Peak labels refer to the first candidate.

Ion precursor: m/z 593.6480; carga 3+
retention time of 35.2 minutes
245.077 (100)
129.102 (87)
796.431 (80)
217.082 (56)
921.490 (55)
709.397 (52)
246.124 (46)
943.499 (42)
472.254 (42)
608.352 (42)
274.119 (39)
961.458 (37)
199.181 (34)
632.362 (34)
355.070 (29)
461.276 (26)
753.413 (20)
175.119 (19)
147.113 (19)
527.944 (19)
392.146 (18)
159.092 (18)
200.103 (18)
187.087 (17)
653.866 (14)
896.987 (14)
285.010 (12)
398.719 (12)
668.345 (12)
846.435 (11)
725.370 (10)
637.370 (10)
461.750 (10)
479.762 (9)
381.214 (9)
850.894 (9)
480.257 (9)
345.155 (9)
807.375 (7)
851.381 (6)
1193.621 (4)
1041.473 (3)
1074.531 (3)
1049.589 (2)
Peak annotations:
175.119: y1
668.345: y6
725.370: y7
921.490: y9
1049.589: y10
653.866: y13++
753.413: y15++
274.119: b2
345.155: b3
246.124: a2
159.092: Imm-W
Possible sequences:
- SWAQLSGKPVGHEGGLR | 0.99
Molecular formula: C78H123N25O23 | Precursor error: -0.1 ppm | Matched intensity: 22% | Backbone bonds with an ion: 8 of 16 | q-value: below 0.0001 | Species: Mus musculus | Precursor neutral mass: 1777.922 Da | Residues the ladder does not order: S1-W2, L5-G7, P9-V10, H12-L16
Further peaks fit a co-eluting peptide: DEFSTFGTRK [z=2] - y1 147.113, b2 245.077, b3 392.146, y5 608.352, y6 709.397, y7 796.431, y8 943.499

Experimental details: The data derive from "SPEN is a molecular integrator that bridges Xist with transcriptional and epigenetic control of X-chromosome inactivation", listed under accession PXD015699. Sample: Mus musculus. Digestion: trypsin. Fragmentation by HCD; spectra measured on Q Exactive HF-X.